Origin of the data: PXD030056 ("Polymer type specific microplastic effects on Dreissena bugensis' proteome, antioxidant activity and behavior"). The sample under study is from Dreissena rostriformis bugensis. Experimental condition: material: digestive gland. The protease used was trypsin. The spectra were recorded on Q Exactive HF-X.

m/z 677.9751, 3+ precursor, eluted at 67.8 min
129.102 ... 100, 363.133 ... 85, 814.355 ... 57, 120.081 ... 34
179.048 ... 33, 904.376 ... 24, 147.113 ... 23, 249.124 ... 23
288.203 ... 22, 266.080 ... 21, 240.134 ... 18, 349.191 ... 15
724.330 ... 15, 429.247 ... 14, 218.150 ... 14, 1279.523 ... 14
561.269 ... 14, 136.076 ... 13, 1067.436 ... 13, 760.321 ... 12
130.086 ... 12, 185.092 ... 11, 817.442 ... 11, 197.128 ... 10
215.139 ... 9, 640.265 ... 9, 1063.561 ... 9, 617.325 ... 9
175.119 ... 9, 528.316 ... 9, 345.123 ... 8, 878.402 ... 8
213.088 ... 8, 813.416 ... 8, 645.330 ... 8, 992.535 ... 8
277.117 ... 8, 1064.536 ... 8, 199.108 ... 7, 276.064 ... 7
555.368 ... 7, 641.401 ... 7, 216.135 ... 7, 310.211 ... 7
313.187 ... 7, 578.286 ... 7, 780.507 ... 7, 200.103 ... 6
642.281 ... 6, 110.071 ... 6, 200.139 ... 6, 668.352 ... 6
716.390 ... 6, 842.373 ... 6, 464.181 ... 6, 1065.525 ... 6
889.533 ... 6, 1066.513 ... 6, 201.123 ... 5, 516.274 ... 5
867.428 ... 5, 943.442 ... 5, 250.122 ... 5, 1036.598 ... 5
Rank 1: FEKPGSREDFDYPDMAK (90%)
Modified residues: none
Molecular formula: C90H130N22O30S
Calculated mass: 2030.9044 Da
Intensity explained: 41%
Backbone bonds with an ion: 7 of 16
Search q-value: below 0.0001
Source protein: Sterol carrier protein 2 (DPMN_105058, A0A9D4HAW7)
Location: 15-31
Observed mass: 2030.903 Da
Residues whose order the peaks leave open: F1-E2, P4-D11, P13-D14
Peak annotations:
y1 147.113
y2 218.150
y3 349.191
y5 561.269
y6 724.330
y14 2+ 814.355
y15 2+ 878.402
b2 277.117
b14 2+ 842.373
y1-H2O 129.102
y1-NH3 130.086
y2-H2O 200.139
y2-NH3 201.123
a2 249.124
int PGSRED 642.281
imm F 120.081
imm Y 136.076